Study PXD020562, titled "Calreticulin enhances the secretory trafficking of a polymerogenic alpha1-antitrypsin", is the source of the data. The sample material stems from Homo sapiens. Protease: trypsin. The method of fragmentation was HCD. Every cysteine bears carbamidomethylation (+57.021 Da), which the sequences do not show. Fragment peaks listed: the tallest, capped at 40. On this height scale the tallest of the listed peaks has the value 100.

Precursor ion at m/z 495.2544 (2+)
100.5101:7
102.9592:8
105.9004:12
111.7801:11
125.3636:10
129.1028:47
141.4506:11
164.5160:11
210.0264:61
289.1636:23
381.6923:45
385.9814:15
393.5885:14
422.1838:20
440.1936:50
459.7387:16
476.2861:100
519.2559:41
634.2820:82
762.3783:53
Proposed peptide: AGVKDTENR (confidence 99%)
PTMs: none | Theoretical neutral mass: 988.4938 Da | Intensity explained: 41% | Organism: Homo sapiens | Observed mass: 988.494 Da | Stretches of unproven order: G2-V3, T6-E7, N8-R9
Assignments: 289.1636 -> y2, 381.6923 -> y6^2, 459.7387 -> y8^2, 519.2559 -> y4, 634.2820 -> y5, 762.3783 -> y6